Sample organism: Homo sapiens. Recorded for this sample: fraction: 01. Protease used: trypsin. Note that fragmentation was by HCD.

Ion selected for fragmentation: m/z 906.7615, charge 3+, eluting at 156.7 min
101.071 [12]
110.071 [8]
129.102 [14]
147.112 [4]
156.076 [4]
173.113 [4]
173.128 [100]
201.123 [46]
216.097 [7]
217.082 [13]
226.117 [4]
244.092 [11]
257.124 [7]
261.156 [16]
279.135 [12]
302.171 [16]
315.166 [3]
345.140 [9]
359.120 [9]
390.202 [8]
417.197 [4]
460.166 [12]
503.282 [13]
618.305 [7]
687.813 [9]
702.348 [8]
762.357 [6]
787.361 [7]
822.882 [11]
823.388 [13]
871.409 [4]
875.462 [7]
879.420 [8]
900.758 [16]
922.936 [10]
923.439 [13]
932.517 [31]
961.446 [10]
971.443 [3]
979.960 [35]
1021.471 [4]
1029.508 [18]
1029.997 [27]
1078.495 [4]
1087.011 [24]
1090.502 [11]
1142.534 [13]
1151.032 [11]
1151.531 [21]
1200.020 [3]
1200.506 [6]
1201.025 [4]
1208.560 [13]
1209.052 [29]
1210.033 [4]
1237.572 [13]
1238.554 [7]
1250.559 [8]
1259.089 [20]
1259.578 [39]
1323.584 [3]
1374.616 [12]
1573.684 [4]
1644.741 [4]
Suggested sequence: SLTDQDVNSLAAQHFESQQDLENK selected as M+1 (0.90)
Monoisotopic mass: 2716.2576 Da; Matched intensity: 79%; Cleavages seen: 19 of 23; Source protein: Ferry endosomal RAB5 effector complex subunit 3 (FERRY3, Q9NQ89); Protein positions: 184-207; Organism: Homo sapiens; Measured neutral mass: 2717.263 Da (M+1 peak); Order not shown by the fragments: S1-L2, A12-Q13, S17-Q19
Explained peaks:
101.071 [12] [imm(Q)]
110.071 [8] [imm(H)]
129.102 [14] [y1-H2O]
147.112 [4] [y1]
156.076 [4] [?]
173.113 [4] [?]
173.128 [100] [a2]
201.123 [46] [b2]
216.097 [7] [internal-SQ]
217.082 [13] [internal-TD]
226.117 [4] [?]
244.092 [11] [internal-DQ]
257.124 [7] [internal-QQ]
261.156 [16] [y2]
279.135 [12] [?]
302.171 [16] [b3]
315.166 [3] [internal-NSL]
345.140 [9] [internal-TDQ]
359.120 [9] [internal-DQD]
390.202 [8] [y3]
417.197 [4] [b4]
460.166 [12] [internal-TDQD]
503.282 [13] [y4]
618.305 [7] [y5]
687.813 [9] [y11²⁺]
702.348 [8] [?]
762.357 [6] [?]
787.361 [7] [y13²⁺]
822.882 [11] [y14²⁺]
823.388 [13] [y14²⁺ iso1]
871.409 [4] [?]
875.462 [7] [?]
879.420 [8] [y15²⁺]
900.758 [16] [parent-NH3³⁺]
922.936 [10] [y16²⁺]
923.439 [13] [y16²⁺ iso1]
932.517 [31] [?]
961.446 [10] [y8]
971.443 [3] [y17-NH3²⁺]
979.960 [35] [y17²⁺]
1021.471 [4] [?]
1029.508 [18] [y18²⁺]
1029.997 [27] [?]
1078.495 [4] [y19-NH3²⁺]
1087.011 [24] [y19²⁺]
1090.502 [11] [y9]
1142.534 [13] [y20-NH3²⁺]
1151.032 [11] [y20²⁺]
1151.531 [21] [y20²⁺ iso1]
1200.020 [3] [y21-NH3²⁺]
1200.506 [6] [?]
1201.025 [4] [?]
1208.560 [13] [y21²⁺]
1209.052 [29] [y21²⁺ iso1]
1210.033 [4] [?]
1237.572 [13] [y10]
1238.554 [7] [?]
1250.559 [8] [y22-NH3²⁺]
1259.089 [20] [y22²⁺]
1259.578 [39] [?]
1323.584 [3] [?]
1374.616 [12] [y11]
1573.684 [4] [?]
1644.741 [4] [y14]